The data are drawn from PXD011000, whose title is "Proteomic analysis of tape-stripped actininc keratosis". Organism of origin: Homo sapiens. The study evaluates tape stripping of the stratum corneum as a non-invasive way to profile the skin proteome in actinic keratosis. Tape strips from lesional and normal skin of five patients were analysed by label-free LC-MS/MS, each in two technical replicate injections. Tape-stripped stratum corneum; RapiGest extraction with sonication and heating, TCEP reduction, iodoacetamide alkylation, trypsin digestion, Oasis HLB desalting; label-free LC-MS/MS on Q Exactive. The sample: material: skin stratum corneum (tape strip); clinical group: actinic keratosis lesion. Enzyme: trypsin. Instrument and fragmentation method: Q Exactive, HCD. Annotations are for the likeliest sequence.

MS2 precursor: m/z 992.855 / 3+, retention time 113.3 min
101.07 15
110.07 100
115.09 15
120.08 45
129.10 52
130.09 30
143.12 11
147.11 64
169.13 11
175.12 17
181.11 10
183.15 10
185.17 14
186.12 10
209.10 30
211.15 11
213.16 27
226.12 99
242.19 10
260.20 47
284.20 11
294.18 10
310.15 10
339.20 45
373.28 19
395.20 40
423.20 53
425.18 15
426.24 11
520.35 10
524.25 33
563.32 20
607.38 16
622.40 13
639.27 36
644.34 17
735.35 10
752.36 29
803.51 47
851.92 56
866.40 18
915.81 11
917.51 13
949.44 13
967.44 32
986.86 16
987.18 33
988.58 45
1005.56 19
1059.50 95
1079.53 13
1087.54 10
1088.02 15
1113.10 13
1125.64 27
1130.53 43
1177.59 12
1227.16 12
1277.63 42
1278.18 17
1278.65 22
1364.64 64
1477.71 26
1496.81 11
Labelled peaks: 147.11 y1, 260.20 y2, 373.28 y3, 520.35 y4, 607.38 y5, 803.51 y7, 988.58 y9, 1125.64 y10, 563.32 y10^2, 1496.81 y14, 1005.56 y19^2, 1113.10 y21^2, 1227.16 y23^2, 423.20 b4, 524.25 b5, 639.27 b6, 752.36 b7, 866.40 b8, 967.44 b9, 1177.59 b11, 129.10 y1-H2O, 130.09 y1-NH3, 242.19 y2-H2O, 949.44 b9-H2O, 395.20 a4, 986.86 precursor-H2O^3, 987.18 precursor-NH3^3, 181.11 int. AH-CO, 183.15 int. PL-CO, 209.10 int. AH, 211.15 int. PL, 226.12 int. QP, 310.15 int. AHT, 425.18 int. DAHT, 426.24 int. INTP, 101.07 Imm-Q, 110.07 Imm-H, 120.08 Imm-F
Candidate sequences:
1. VDAHTDINTPLTTTSGNLHGQPVSFLLK 99%
Modifications: none; Matched intensity: 64%; Backbone bonds with an ion: 16 of 27; Species: Homo sapiens; Measured neutral mass: 2975.543 Da; Peptide ends: one end was not made by the enzyme